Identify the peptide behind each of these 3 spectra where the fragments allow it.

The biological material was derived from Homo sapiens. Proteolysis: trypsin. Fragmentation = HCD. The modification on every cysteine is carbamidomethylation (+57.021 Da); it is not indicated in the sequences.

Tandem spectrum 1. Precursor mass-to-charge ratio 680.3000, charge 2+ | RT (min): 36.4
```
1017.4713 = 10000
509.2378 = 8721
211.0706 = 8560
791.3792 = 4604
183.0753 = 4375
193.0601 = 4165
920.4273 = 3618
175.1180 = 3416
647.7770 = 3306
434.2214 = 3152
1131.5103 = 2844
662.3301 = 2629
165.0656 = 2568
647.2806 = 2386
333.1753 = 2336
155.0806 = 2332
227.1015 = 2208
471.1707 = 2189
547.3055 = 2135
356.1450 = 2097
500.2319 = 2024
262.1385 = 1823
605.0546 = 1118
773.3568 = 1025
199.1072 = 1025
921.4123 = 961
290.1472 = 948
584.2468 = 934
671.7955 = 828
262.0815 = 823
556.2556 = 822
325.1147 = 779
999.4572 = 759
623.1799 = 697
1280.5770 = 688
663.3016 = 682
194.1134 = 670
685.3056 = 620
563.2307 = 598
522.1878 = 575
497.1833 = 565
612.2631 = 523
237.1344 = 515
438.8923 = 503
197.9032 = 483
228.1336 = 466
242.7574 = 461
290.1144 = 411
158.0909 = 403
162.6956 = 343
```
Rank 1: [Acetyl]-EGNPEEDLTADK
Assignment confidence: very strong, 99%
Elemental formula: C55H86N14O26
Fragment assignments: 199.1072 (int(PE-CO)) | 211.0706 (b2-H2O) | 227.1015 (int(PE)) | 262.1385 (y2) | 325.1147 (b3-H2O) | 333.1753 (y3) | 356.1450 (int(PEE)) | 434.2214 (y4) | 471.1707 (int(PEED)) | 500.2319 (y9-H2O^2) | 509.2378 (y9^2) | 547.3055 (y5) | 662.3301 (y6) | 773.3568 (y7-H2O) | 791.3792 (y7) | 999.4572 (y9-H2O) | 1017.4713 (y9) | 1131.5103 (y10)

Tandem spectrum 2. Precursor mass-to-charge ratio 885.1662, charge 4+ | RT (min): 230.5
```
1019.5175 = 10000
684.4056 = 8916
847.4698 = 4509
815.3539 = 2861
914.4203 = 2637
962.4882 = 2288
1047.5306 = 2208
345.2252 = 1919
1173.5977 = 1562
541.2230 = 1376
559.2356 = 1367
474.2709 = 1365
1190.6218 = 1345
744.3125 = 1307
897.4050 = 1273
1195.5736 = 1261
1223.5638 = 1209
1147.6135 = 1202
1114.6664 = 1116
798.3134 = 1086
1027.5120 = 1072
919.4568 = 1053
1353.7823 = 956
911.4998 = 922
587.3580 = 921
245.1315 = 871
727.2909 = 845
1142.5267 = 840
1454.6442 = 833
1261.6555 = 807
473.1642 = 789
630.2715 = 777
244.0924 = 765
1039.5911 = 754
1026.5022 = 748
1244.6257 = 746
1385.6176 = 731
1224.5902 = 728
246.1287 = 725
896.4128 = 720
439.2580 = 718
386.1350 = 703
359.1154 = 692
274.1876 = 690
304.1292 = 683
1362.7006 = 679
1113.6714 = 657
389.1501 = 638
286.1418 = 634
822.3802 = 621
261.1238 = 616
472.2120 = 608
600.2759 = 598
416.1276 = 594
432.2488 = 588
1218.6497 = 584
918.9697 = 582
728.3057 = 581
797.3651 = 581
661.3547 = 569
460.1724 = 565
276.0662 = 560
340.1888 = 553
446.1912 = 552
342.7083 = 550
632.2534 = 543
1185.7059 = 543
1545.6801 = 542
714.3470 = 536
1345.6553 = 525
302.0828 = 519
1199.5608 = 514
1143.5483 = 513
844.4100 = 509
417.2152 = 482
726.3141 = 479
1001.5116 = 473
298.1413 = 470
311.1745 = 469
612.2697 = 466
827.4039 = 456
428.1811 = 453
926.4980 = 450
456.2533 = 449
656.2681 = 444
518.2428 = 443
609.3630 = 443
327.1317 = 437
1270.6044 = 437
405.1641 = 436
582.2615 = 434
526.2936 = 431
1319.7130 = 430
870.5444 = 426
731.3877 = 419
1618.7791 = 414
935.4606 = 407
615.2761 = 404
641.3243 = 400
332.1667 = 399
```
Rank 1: AEGSDVANAVLDGADCIMLSGETAK[Carbamyl]GDYPLEAVR
Assignment confidence: very strong, 99%
Elemental formula: C147H237N41O56S2
Fragment assignments: 244.0924 (int(DGA)) | 245.1315 (int(IM)) | 261.1238 (int(YP)) | 274.1876 (y2) | 276.0662 (int(DC)) | 286.1418 (int(DVA)) | 327.1317 (b4-H2O) | 332.1667 (int(MLS)) | 340.1888 (int(PLE)) | 342.7083 (y6^2) | 345.2252 (y3) | 389.1501 (int(DCI)) | 405.1641 (int(CIM)) | 456.2533 (y4-H2O) | 460.1724 (b5) | 474.2709 (y4) | 541.2230 (b6-H2O) | 559.2356 (b6) | 587.3580 (y5) | 612.2697 (b7-H2O) | 630.2715 (b7) | 684.4056 (y6) | 726.3141 (b8-H2O) | 727.2909 (b8-NH3) | 744.3125 (b8) | 798.3134 (b9-NH3) | 815.3539 (b9) | 847.4698 (y7) | 896.4128 (b10-H2O) | 897.4050 (b10-NH3) | 914.4203 (b10) | 962.4882 (y8) | 1001.5116 (y9-H2O) | 1019.5175 (y9) | 1027.5120 (b11) | 1142.5267 (b12) | 1173.5977 (y10-NH3) | 1190.6218 (y10) | 1199.5608 (b13) | 1244.6257 (y11-NH3) | 1261.6555 (y11) | 1270.6044 (b14) | 1345.6553 (y12-NH3) | 1362.7006 (y12) | 1385.6176 (b15) | 1618.7791 (y15-NH3)

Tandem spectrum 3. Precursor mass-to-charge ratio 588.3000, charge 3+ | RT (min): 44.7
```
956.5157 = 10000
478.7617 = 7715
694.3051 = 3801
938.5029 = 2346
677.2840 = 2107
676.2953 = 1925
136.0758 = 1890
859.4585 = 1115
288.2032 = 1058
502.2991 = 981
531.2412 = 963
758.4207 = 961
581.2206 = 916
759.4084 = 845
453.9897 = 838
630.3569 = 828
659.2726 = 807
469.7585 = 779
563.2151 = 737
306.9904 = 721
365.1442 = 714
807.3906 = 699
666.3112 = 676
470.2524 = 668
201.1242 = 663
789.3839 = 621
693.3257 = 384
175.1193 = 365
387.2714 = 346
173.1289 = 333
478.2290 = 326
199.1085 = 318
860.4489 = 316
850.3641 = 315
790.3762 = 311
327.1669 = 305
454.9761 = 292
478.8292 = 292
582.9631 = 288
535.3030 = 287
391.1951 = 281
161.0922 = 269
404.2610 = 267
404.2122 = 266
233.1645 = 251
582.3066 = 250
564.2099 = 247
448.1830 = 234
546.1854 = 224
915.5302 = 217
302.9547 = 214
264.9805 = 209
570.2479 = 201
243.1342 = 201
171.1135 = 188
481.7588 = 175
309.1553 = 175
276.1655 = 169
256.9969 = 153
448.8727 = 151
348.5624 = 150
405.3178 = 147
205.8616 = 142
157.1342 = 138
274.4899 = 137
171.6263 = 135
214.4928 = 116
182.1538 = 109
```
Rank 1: ISQ[Deamidated]SNYIPTQQDVLR
Assignment confidence: weak, 50%
Other possibilities: ISQSN[Deamidated]YIPTQQDVLR (very weak, 35%)
Fragment assignments under the best match: 136.0758 (immonium Y) | 171.1135 (int(PT-CO)) | 173.1289 (a2) | 175.1193 (y1) | 199.1085 (int(PT)) | 201.1242 (b2) | 288.2032 (y2) | 309.1553 (int(PTQ-H2O)) | 327.1669 (int(PTQ)) | 365.1442 (int(SNY)) | 387.2714 (y3) | 391.1951 (int(NYI)) | 469.7585 (y8-H2O^2) | 470.2524 (y8-NH3^2) | 478.2290 (int(SNYI)) | 478.7617 (y8^2) | 502.2991 (y4) | 531.2412 (b5) | 535.3030 (y9^2) | 570.2479 (int(PTQQD)) | 582.3066 (precursor-H2O^3) | 630.3569 (y5) | 666.3112 (a6) | 676.2953 (b6-H2O) | 677.2840 (b6-NH3) | 694.3051 (b6) | 758.4207 (y6) | 789.3839 (b7-H2O) | 807.3906 (b7) | 859.4585 (y7) | 938.5029 (y8-H2O) | 956.5157 (y8)